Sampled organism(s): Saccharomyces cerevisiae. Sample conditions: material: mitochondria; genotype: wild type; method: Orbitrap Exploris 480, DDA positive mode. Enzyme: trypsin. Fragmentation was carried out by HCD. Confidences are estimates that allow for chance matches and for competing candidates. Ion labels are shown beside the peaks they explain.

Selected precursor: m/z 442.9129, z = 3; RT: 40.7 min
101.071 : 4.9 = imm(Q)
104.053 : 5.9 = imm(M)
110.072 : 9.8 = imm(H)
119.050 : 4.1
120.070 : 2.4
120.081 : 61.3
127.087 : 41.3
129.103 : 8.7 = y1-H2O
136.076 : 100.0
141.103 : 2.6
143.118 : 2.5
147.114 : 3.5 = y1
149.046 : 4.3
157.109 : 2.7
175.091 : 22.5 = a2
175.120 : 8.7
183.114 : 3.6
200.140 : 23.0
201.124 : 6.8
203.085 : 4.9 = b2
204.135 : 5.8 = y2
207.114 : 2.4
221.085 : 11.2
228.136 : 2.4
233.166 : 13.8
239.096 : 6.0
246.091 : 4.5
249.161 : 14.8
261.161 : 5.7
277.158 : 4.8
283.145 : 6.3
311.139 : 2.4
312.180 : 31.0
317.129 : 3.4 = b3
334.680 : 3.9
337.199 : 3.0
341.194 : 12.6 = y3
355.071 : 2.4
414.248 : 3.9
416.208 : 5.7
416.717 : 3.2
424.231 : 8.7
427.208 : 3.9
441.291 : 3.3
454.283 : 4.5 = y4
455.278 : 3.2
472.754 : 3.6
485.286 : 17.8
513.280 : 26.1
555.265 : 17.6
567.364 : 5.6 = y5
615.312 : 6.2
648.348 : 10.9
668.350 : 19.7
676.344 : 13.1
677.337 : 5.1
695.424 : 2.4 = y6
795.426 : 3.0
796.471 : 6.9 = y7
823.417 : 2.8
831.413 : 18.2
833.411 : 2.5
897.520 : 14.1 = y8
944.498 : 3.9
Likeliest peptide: AMNITTQLLHGK (99%)
Monoisotopic mass: 1325.7126 Da
Precursor error: +3.2 ppm
Cleavages seen: 10 of 11
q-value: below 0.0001
Measured neutral mass: 1325.717 Da